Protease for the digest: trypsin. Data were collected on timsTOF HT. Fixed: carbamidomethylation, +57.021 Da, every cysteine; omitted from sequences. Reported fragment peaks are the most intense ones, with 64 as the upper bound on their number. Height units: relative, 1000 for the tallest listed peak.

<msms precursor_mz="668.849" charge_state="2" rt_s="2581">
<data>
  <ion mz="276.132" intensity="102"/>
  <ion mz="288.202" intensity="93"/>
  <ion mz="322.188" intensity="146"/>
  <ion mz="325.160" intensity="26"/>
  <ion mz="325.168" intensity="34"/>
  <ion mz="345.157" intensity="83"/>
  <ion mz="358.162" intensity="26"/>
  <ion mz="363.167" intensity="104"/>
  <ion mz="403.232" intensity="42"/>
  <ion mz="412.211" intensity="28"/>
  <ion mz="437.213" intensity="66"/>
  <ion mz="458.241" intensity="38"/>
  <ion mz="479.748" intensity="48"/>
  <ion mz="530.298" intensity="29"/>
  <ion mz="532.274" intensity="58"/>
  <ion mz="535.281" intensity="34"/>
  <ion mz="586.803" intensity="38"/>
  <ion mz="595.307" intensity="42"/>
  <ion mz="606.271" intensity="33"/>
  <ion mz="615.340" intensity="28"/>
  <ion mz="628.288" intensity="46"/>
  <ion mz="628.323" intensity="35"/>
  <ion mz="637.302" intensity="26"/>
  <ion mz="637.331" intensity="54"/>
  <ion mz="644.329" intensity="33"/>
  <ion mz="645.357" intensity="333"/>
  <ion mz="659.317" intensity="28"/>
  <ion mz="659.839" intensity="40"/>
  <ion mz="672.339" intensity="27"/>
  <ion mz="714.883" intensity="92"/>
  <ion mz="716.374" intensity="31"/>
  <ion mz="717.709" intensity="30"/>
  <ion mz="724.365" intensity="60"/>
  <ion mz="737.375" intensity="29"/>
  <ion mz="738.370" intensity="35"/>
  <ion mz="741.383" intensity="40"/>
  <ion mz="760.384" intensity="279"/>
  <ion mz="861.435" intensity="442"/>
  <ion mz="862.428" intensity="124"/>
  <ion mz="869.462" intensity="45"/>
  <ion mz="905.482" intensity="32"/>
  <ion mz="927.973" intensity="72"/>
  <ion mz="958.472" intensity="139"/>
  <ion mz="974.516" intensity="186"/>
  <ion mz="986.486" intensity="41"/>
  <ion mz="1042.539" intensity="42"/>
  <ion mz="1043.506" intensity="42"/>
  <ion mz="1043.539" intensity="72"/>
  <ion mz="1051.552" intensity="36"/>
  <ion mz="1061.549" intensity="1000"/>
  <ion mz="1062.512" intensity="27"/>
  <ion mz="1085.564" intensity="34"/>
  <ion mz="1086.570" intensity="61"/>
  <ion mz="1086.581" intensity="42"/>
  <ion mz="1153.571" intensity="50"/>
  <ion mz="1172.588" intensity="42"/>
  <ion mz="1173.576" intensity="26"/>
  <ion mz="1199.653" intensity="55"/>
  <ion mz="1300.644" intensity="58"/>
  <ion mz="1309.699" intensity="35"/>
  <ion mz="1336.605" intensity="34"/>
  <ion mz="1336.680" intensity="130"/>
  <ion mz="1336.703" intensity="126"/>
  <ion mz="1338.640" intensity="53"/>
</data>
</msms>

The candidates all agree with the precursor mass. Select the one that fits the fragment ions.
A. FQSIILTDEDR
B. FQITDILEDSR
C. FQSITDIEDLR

Chosen: C (FQSITDIEDLR).

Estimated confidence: 0.99
Peak labels: y2 288.20; y3 403.23; y4 532.27; y5 645.36; y6 760.38; y7 861.44; y8 974.52; y9 1061.55; y10^2+ 595.31; b2 276.13; b3 363.17; y9-H2O 1043.54; y10-NH3 1172.59; b3-H2O 345.16; b4-H2O 458.24; prec-H2O^2+ 659.84; prec 1336.68; int. DIE 358.16